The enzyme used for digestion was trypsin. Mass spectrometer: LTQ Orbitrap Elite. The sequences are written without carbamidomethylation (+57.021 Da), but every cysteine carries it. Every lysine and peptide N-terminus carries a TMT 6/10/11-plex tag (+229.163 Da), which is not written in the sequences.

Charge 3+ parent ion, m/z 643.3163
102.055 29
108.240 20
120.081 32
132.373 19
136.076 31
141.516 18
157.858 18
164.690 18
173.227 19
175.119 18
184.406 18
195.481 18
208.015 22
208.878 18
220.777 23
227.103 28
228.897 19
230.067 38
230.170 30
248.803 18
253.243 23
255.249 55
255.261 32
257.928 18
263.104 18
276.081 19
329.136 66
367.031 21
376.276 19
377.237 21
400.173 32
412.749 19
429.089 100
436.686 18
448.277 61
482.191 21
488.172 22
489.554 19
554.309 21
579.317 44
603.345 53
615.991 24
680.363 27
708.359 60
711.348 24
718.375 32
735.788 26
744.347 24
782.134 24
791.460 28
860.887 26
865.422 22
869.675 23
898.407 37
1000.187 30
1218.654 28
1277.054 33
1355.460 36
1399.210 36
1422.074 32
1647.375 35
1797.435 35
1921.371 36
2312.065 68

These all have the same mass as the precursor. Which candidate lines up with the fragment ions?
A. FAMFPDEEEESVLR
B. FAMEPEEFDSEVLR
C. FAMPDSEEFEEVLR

The answer is B, FAMEPEEFDSEVLR.

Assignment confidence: almost certain, 99%
Assignments:
* 448.277 = b(2)+
* 708.359 = b(4)+
* 603.345 = y(5)+
* 579.317 = b(3)+
* 120.081 = Imm-F
* 718.375 = y(6)+
* 230.170 = intact tag
* 102.055 = Imm-E
* 680.363 = a(4)+
* 377.237 = b(1)+
* 175.119 = y(1)+